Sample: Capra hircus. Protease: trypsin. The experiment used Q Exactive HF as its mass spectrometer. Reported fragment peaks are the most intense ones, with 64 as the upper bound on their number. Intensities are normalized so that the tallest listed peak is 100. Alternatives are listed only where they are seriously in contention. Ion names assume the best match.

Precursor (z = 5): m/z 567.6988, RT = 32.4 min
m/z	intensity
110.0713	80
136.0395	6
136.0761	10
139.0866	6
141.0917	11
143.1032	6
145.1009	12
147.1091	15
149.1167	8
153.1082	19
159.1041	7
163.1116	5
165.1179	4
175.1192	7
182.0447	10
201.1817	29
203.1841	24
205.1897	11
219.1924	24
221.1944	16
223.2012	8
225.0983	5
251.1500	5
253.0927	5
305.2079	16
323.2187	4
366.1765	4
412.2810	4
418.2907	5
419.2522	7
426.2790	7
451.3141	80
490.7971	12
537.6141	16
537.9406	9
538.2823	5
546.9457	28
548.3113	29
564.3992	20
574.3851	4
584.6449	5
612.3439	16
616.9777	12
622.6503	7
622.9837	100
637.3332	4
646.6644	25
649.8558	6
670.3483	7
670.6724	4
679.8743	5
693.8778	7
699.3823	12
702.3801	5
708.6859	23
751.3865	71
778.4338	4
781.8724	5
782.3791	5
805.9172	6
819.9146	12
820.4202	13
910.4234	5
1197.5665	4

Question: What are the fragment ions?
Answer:
| m/z | ion |
|---|---|
| 451.31 | y1 |
| 564.40 | y2 |
| 537.94 | y11^3 |
| 419.25 | b1 |
| 426.28 | b2^2 |
| 490.80 | b3^2 |
| 548.31 | b4^2 |
| 612.34 | b5^2 |
| 693.88 | b6^2 |
| 751.39 | b7^2 |
| 819.91 | b8^2 |
| 546.95 | b8^3 |
| 584.64 | b9^3 |
| 622.98 | b10^3 |
| 646.66 | b11^3 |
| 670.35 | b12^3 |
| 708.69 | b13^3 |
| 225.10 | int(DH-CO) |
| 251.15 | int(HL) |
| 253.09 | int(DH) |
| 366.18 | int(DHL) |
| 110.07 | Imm-H |
| 136.08 | Imm-Y |
| 820.42 | b8^2 isotope |

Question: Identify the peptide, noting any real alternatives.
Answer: [iTRAQ8plex]-NK[iTRAQ8plex]EDQYDHLDAADM[Oxidation]LK[iTRAQ8plex]
How sure: secure

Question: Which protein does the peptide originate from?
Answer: Heat shock 70 kDa protein 4 (HSPA4, A0A452DZT8), residues 718 to 733.

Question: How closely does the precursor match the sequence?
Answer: The theoretical m/z is 567.7010, which gives an error of -3.8 ppm.

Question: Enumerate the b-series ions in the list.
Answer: b1, b2, b3, b4, b5, b6, b7, b8, b9, b10, b11, b12 and b13.

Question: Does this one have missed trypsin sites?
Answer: Number missed: 1, directly after K2.